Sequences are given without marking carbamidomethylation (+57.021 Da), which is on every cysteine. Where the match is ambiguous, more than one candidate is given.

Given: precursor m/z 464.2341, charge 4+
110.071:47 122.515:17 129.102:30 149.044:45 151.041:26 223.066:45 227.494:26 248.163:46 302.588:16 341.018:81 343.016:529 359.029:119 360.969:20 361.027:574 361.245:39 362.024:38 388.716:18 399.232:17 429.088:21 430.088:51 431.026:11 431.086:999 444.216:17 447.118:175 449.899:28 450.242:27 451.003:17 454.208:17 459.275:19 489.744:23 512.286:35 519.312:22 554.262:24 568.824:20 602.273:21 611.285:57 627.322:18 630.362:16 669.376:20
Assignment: KRPEQHSDENNSAITK
Match confidence: highly likely, 90%
Lower-ranked matches: none in contention
Modifications: none
Mass error: +2.4 ppm
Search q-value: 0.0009
Protein: CCAAT/enhancer-binding protein zeta (CEBPZ, F1MHM7)
Position in protein: 141-156
Species: Bos taurus
Stretches of unproven order: K1-H6, S7-D8, S12-A13, T15-K16
Peak identities: 611.285 (b10++), 110.071 (imm H), 248.163 (y2+), 361.245 (y3+), 129.102 (y1-H2O+), 554.262 (b9++), 489.744 (b8++), 519.312 (y5+), 602.273 (b10-H2O++), 388.716 (b6++)

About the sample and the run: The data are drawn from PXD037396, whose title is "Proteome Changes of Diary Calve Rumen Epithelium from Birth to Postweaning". This one is from Bos taurus. Sample conditions: strain: Holstein; material: rumen epithelium. The proteins had been digested by trypsin. Which instrument and fragmentation? Q Exactive HF and HCD.